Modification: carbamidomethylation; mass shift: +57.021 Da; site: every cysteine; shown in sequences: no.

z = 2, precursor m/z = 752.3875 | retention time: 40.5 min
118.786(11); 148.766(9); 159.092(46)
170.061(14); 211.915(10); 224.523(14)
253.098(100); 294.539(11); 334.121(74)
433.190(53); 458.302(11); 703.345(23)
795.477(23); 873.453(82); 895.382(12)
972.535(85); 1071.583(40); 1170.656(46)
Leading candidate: WM[Oxidation]VVVGISQQQGR, probability 90%
Modifications: oxidation on M2 | Formula: C65H106N20O19S | Bonds covered: 5 of 12 | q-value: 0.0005 | Protein match: Clathrin heavy chain (SMACR_05963, A0A8S8ZQY1) | Measured neutral mass: 1502.760 Da | Residues whose order the peaks leave open: W1-M2, G6-I7, S8-R13
Marked peaks:
W immonium 159.092
b2 334.121
b3 433.190
y6 703.345
y8 873.453
y9 972.535
y10 1071.583
y11 1170.656

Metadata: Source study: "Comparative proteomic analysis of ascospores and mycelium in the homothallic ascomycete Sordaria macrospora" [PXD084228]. Material from Sordaria macrospora was analysed. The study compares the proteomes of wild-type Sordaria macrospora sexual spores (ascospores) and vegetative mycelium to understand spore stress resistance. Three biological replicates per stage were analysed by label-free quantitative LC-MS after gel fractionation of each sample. Experimental condition: genotype: wild type; medium: SWG medium. Digestion: trypsin. The mass spectrometer used was Q Exactive HF, with HCD as the fragmentation method.